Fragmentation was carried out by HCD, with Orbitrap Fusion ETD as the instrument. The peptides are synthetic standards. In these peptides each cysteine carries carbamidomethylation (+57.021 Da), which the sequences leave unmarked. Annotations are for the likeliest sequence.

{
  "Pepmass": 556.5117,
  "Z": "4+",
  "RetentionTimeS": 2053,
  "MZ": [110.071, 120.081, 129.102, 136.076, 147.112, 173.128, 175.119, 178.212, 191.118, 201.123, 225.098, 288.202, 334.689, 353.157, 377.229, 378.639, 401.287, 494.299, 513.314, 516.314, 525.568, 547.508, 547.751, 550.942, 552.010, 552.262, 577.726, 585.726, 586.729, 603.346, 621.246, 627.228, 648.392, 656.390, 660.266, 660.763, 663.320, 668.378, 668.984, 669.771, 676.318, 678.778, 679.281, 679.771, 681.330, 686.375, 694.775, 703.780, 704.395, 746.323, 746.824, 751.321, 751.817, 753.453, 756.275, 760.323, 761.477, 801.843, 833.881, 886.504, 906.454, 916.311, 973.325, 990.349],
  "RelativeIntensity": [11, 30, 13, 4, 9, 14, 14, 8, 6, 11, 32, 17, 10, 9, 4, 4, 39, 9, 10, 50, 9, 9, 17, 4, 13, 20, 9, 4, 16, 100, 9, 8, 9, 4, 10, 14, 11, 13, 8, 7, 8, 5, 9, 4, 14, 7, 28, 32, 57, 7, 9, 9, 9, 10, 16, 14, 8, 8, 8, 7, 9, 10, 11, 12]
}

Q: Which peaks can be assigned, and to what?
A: y1 +R = 175.119; y2 +I = 288.202; y3 +L = 401.287; y4 +D = 516.314; y5 +S = 603.346; y6 +T = 704.395; b2 +SH = 225.098; b3 +Q = 353.157; b5 +CN = 627.228; b6 +E = 756.275; b6 2+ = 378.639; b7 +C = 916.311; b8 +G = 973.325; b10 2+ +KA = 586.729; b11 2+ +F = 660.266; b12 2+ +S = 703.780; b13 2+ +L = 760.323; y8-H2O = 886.504; b10-H2O 2+ = 577.726; b12-H2O 2+ = 694.775; b13-H2O 2+ = 751.321; b13-NH3 2+ = 751.817; b14-H2O 2+ = 801.843; precursor-H2O 4+ = 552.010; internal-SL-CO = 173.128; internal-SL = 201.123; imm H = 110.071; imm F = 120.081; precursor-H2O 4+ M+1 = 552.262; b11 2+ M+1 = 660.763

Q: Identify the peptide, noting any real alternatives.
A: SHQCNECGKAFSLTSDLIR
How sure: firm

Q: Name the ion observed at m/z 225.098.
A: Ion b2 is the peak at m/z 225.098: the first 2 residues (SH), charge 1+.

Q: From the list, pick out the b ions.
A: b2, b3, b5, b6, b7, b8, b10, b11, b12 and b13.

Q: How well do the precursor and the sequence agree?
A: Against the calculated m/z of 556.5125, the error is -1.4 ppm.

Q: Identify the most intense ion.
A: You are looking at y5 at m/z 603.346, which corresponds to the last 5 residues (SDLIR), charge 1+.